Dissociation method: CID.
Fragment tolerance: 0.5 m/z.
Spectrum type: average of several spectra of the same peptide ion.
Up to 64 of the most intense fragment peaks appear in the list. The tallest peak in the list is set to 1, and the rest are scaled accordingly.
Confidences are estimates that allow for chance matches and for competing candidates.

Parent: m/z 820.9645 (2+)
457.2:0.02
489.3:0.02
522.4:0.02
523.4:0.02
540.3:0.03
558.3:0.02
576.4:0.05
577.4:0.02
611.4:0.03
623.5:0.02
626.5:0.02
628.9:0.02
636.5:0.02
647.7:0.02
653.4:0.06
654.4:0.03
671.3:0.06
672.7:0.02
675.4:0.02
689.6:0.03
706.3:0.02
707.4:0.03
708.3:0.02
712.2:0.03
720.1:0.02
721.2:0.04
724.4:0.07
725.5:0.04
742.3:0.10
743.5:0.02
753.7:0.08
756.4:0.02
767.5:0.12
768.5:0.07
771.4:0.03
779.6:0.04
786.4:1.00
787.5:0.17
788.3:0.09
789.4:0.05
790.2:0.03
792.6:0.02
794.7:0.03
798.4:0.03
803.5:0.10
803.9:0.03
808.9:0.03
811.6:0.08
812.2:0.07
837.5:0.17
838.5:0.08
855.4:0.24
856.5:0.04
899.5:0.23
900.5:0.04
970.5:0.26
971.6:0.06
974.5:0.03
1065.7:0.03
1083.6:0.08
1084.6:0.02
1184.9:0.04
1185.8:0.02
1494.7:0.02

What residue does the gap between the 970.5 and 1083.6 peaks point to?
Gap: 113.1 | Match: leucine or isoleucine (L/I) | Residue mass: 113.1

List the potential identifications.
{"ISQQTLAIPISNEVK": "99%"}

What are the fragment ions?
786.4 → y(7)
970.5 → y(9)
855.4 → b(8)
899.5 → y(8)
787.5 → y(7)+i
837.5 → b(8)-H2O
742.3 → b(7)
1083.6 → y(10)
724.4 → b(7)-H2O
971.6 → y(9)+i
653.4 → b(6)-H2O
576.4 → y(5)
856.5 → b(8)+i
900.5 → y(8)+i
725.5 → b(7)-H2O+i
540.3 → b(5)-H2O
1084.6 → y(10)+i
489.3 → y(4)
1494.7 → b(14)
457.2 → b(4)
577.4 → y(5)+i

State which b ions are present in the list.
b4, b7, b8 and b14.

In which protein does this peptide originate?
Nucleoporin nup184 (nup184, Q9P7M8), residues 1257 to 1271.